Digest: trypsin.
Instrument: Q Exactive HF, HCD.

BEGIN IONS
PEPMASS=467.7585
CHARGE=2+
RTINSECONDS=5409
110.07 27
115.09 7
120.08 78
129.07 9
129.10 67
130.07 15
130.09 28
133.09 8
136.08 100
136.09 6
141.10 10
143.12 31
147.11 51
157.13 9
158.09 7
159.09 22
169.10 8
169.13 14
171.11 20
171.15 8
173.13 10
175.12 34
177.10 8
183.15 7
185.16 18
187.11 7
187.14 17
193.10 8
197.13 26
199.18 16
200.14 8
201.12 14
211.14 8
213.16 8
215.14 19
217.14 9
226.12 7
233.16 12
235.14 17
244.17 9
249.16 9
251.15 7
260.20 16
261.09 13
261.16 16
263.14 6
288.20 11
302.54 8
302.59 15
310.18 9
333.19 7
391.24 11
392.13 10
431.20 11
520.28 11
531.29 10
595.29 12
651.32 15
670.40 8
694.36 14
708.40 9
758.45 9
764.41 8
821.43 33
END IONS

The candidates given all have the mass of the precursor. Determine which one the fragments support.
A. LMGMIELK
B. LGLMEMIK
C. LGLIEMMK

Result: B, LGLMEMIK. A count of matched b and y ions gives 3 for A, 8 for B and 5 for C.

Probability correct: 99%
Annotated peaks:
129.10: y1-H2O
130.09: y1-NH3
143.12: a2
147.11: y1
171.11: b2
260.20: y2
391.24: y3
392.13: int. MEM
431.20: int. GLME
520.28: y4
651.32: y5
764.41: y6
821.43: y7